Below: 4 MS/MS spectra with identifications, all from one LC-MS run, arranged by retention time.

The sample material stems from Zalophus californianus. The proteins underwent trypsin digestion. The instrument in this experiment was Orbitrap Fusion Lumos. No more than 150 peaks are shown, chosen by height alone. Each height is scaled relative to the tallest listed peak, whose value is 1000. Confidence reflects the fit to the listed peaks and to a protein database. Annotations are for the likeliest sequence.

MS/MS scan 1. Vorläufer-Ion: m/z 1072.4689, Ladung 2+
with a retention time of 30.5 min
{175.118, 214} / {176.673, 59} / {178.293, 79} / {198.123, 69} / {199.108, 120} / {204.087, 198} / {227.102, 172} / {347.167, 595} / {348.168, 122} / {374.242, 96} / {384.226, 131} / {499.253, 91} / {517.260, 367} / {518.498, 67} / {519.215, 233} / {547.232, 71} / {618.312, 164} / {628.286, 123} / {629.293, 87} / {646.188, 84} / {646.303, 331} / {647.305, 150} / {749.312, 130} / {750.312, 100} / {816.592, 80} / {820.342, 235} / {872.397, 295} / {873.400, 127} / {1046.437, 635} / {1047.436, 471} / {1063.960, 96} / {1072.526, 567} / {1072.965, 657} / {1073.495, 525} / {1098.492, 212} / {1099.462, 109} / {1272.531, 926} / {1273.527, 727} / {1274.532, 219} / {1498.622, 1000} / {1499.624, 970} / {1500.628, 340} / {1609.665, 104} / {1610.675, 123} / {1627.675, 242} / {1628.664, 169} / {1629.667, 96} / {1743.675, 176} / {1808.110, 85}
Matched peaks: y1 +R 175.118, y3 +GD 347.167, y5 +GD 519.215, y7 +TE 749.312, y8 +A 820.342, y10 +PE 1046.437, y12 +PE 1272.531, y14 +PE 1498.622, y15 +E 1627.675, b5 517.260, b6 +E 646.303, b8 +PE 872.397, b10 +PE 1098.492, y15-H2O 1609.665, b2-H2O 198.123, b2-NH3 199.108, b4-H2O 384.226, b5-H2O 499.253, b6-H2O 628.286, a6 618.312, p-NH3^2 1063.960, internal EP 227.102, y3 isotope 348.168, b6-H2O isotope 629.293, b6 isotope 647.305, y7 isotope 750.312, b8 isotope 873.400, y10 isotope 1047.436, y12 isotope 1273.527, y12 2nd isotope 1274.532, y14 isotope 1499.624, y14 2nd isotope 1500.628, y15-H2O isotope 1610.675
Sequence: KSSVDEPEPEPEATEGDGDR 0.90
Elemental formula: C86H134N24O40
Protein: Hepatoma-derived growth factor isoform X1 (HDGF, A0A6J2EW23)
Position in protein: 106-125

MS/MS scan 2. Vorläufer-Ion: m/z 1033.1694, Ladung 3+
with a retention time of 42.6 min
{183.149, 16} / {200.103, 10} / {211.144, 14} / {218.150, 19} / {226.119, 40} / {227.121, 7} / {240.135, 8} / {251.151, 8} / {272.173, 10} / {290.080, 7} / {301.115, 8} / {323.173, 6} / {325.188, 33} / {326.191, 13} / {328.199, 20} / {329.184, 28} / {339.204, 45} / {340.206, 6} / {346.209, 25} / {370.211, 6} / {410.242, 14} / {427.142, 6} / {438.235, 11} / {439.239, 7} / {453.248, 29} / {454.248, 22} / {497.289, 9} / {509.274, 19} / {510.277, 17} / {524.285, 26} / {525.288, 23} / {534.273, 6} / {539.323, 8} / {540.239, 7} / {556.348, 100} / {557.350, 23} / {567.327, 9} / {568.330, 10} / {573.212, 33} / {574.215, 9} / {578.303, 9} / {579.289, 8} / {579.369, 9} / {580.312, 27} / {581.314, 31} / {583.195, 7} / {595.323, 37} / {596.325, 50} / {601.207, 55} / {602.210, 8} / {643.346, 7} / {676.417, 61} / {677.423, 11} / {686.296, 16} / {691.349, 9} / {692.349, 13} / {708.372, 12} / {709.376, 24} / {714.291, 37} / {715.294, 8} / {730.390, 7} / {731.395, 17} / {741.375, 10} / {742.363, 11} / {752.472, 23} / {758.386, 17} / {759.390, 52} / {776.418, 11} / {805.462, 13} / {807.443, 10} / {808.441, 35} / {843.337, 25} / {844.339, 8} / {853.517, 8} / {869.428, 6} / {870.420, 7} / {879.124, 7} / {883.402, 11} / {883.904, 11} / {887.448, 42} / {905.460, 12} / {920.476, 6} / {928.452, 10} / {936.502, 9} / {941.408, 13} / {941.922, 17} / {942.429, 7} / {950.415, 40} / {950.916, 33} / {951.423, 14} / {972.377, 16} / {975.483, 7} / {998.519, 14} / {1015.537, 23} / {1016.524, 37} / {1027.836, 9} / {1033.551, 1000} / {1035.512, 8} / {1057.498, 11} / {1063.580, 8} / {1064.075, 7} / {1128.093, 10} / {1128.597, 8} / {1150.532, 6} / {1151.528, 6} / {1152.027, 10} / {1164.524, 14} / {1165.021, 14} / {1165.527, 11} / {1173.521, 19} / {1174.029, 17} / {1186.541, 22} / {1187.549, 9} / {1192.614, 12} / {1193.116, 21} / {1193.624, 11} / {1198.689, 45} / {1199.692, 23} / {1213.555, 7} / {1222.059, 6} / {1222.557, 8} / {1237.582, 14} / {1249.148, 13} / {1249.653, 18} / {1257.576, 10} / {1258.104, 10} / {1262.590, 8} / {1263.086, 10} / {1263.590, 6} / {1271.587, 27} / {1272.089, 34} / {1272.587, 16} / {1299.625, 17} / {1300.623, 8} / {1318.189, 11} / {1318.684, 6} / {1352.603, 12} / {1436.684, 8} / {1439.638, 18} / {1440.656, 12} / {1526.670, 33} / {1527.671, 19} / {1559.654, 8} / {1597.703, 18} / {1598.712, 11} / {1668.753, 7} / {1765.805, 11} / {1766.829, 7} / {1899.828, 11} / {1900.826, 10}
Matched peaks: y2 +AK 218.150, y3 +Q 346.209, y5 +PI 556.348, y7 +PV 752.472, y8 +T 853.517, y11 +PTF 1198.689, y19^2 1063.580, y20^2 +E 1128.093, y21^2 +E 1192.614, y22^2 +L 1249.148, b5 601.207, b6 +L 714.291, b7 +E 843.337, b8 +E 972.377, b13 1559.654, b16 +PKD 1899.828, b16^2 950.415, b20^2 1173.521, b21^2 +P 1222.059, b22^2 +V 1271.587, y3-H2O 328.199, y3-NH3 329.184, y5-NH3 539.323, b5-H2O 583.195, b16-H2O^2 941.408, b20-H2O^2 1164.524, b22-H2O^2 1262.590, a5 573.212, a6 686.296, internal PIQ 339.204, internal PIQA 410.242, internal C[+57.0215]EH 427.142, internal PKDP 438.235, internal RPKD 497.289, internal PTFTPV 643.346, internal PIQ isotope 340.206, internal PKDP isotope 439.239, y5 isotope 557.350, a5 isotope 574.215, b5 isotope 602.210, b6 isotope 715.294, b7 isotope 844.339, b16^2 isotope 950.916, b16^2 2nd isotope 951.423, y19^2 isotope 1064.075, y20^2 isotope 1128.597, b20-H2O^2 isotope 1165.021, b20-H2O^2 2nd isotope 1165.527, b20^2 isotope 1174.029, y21^2 isotope 1193.116, y21^2 2nd isotope 1193.624, y11 isotope 1199.692, b21^2 isotope 1222.557, y22^2 isotope 1249.653, b22-H2O^2 isotope 1263.086, b22-H2O^2 2nd isotope 1263.590, b22^2 isotope 1272.089, b22^2 2nd isotope 1272.587, b16 isotope 1900.826
Sequence: SSC[+57.0215]EHLEESNTERPKDPTFTPVPIQAK 0.90
Elemental formula: C132H209N37O47S
Protein: Angiotensinogen (AGT, A0A6J2D9B9)
Position in protein: 40-66

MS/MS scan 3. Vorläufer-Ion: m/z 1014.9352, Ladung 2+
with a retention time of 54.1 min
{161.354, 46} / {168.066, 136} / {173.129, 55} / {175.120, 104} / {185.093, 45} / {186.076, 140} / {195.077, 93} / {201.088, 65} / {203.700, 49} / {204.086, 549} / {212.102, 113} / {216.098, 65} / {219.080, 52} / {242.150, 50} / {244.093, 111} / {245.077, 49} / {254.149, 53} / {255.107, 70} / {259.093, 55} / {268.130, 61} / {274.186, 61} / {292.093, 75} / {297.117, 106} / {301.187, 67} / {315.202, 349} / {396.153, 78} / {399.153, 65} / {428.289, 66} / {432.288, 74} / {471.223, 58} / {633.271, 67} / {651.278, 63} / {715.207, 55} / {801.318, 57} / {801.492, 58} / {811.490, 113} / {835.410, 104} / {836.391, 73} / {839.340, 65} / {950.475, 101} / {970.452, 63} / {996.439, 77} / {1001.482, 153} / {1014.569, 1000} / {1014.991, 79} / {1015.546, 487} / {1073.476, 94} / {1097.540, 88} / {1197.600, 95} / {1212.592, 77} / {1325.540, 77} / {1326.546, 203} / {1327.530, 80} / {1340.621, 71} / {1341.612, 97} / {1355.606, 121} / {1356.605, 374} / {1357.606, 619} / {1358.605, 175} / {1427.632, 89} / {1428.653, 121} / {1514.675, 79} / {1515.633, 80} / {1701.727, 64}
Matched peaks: y3 +PAK 315.202, y4 +L 428.289, y7 +YED 835.410, y9 +YV 1097.540, y10 +D 1212.592, y11 +E 1341.612, b2 +EA 201.088, b3-H2O 297.117
Sequence: EANEDEEDYVYEDLPAK 0.90
Elemental formula: C87H125N19O37
Protein: Complement C4-B-like (LOC113927201, A0A6J2DQU4)
Position in protein: 1410-1426

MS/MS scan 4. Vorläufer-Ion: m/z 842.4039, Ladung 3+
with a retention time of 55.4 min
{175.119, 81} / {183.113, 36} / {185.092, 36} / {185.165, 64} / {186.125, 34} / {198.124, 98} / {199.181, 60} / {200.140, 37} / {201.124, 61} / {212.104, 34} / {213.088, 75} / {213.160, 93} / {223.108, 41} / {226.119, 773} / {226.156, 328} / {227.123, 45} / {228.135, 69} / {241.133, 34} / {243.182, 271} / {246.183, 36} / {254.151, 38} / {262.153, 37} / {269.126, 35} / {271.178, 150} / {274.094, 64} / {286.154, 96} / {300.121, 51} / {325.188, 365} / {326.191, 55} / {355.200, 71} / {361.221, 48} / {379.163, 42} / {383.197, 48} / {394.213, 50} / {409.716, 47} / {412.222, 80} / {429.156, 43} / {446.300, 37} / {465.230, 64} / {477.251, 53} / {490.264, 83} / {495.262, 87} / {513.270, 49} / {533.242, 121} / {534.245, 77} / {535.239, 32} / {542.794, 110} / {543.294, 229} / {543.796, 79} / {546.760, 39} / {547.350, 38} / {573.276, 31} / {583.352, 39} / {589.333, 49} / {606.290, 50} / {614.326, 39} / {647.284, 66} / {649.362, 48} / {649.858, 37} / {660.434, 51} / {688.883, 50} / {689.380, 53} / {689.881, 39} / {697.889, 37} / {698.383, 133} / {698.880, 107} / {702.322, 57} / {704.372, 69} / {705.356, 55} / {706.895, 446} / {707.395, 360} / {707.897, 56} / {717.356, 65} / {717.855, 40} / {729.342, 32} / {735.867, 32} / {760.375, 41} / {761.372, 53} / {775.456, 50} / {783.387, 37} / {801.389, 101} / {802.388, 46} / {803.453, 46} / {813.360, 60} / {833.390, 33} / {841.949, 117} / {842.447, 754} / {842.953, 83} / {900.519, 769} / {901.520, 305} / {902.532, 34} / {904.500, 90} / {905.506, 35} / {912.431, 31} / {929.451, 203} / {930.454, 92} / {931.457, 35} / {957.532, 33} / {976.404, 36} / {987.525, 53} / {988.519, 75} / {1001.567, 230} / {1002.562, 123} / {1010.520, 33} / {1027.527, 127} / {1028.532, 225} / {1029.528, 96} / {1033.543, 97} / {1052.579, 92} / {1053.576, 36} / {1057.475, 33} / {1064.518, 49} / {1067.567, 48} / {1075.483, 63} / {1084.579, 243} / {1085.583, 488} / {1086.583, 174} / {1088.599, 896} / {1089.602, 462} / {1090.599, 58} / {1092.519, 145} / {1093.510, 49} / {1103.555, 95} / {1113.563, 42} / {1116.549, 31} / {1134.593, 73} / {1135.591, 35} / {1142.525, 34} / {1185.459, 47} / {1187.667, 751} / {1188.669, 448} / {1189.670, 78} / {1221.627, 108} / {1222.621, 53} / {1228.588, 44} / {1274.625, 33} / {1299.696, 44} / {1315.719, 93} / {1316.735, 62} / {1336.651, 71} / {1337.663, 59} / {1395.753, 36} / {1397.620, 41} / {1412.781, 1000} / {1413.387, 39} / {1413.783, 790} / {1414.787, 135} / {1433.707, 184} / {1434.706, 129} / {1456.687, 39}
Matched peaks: y2 +VK 246.183, y4 +SL 446.300, y5 +T 547.350, y6 +L 660.434, y7 +D 775.456, y8 +E 904.500, y9 +E 1033.543, y10 +T 1134.593, y11 +S 1221.627, y12 +D 1336.651, y13 +P 1433.707, y13^2 717.356, b5 573.276, b6 +E 702.322, b7 +V 801.389, b8 +Q 929.451, b8^2 465.230, b9 +Y 1092.519, b9^2 546.760, b2-H2O 198.124, b7-H2O 783.387, b8-NH3 912.431, b9-NH3 1075.483, a9 1064.518, y13^2 isotope 717.855, b7 isotope 802.388, y8 isotope 905.506, b8 isotope 930.454, b8 2nd isotope 931.457, y10 isotope 1135.591, y11 isotope 1222.621, y12 isotope 1337.663, y13 isotope 1434.706
Sequence: KSHGYEVQYPDSTEEDLTSLVK 0.90
Elemental formula: C110H169N27O41
Protein: Osteopontin isoform X1 (SPP1, A0A6J2DGX8)
Position in protein: 158-179